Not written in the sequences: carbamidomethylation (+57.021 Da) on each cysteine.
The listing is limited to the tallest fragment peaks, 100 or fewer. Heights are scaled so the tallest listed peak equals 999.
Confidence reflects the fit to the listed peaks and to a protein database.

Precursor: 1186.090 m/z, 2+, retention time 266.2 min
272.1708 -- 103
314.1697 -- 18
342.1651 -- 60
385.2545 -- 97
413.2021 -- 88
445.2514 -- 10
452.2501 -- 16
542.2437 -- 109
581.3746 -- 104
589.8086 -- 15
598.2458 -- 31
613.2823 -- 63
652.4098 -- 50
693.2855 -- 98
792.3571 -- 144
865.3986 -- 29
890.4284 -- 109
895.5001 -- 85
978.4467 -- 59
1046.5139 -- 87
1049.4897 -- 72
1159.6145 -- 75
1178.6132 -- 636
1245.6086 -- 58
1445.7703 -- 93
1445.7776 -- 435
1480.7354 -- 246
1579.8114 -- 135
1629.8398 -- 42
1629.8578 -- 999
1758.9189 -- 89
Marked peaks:
ion	m/z
y16	1629.86
y11	1178.61
y14	1445.78
b5	542.24
y5	581.37
y2	272.17
y3	385.25
b4	413.20
y8	895.50
b6	613.28
b3	342.17
y6	652.41
int PADNEA	598.25
a3	314.17
int PSPGL	452.25
y11²⁺	589.81
Best candidate: (+42.01)-ADIAEAEPSPGLPADNEAPVLPR
Confidence: near certain
Competing matches: none
Modified residues: acetylation on the N-terminus
Molecular formula: C103H163N27O37
Calculated monoisotopic mass: 2370.1703 Da
Explained intensity: 68%
Backbone bonds with an ion: 12 of 22
Source protein: Phosphatidylinositol-3,4,5-trisphosphate 3-phosphatase (LOC112272725, A0A2K1IYW2)
Residues: 2-24
Protein's organism: Physcomitrium patens

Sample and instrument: Source species: Physcomitrium patens. The digest was prepared with trypsin. Measured on LTQ Orbitrap Velos.